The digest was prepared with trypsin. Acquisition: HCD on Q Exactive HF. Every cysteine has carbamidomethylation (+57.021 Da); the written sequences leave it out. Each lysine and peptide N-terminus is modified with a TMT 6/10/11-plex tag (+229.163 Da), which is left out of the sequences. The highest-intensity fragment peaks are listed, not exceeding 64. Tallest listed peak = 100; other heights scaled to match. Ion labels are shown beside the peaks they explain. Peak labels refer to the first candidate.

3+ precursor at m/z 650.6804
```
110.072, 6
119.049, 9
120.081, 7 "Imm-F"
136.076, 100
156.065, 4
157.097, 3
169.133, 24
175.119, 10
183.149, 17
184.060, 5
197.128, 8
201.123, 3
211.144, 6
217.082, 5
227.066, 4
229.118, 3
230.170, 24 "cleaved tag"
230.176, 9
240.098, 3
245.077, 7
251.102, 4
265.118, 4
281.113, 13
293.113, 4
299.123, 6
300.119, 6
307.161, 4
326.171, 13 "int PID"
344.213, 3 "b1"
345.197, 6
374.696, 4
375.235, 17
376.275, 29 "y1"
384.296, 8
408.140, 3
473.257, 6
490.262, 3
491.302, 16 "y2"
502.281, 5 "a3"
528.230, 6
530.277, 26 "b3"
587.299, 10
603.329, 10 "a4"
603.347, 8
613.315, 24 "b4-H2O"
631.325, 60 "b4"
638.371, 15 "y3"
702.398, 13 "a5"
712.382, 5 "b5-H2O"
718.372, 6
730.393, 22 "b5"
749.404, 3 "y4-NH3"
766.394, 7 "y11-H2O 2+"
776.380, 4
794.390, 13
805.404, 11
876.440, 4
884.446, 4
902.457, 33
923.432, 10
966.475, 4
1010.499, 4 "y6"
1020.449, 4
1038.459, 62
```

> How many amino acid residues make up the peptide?
Residue count: 13.

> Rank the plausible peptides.
NGETVPIDEQFDK
Certainty: very strong

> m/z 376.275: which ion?
The ion at m/z 376.275 is y1, corresponding to the last residue (K), charge 1+.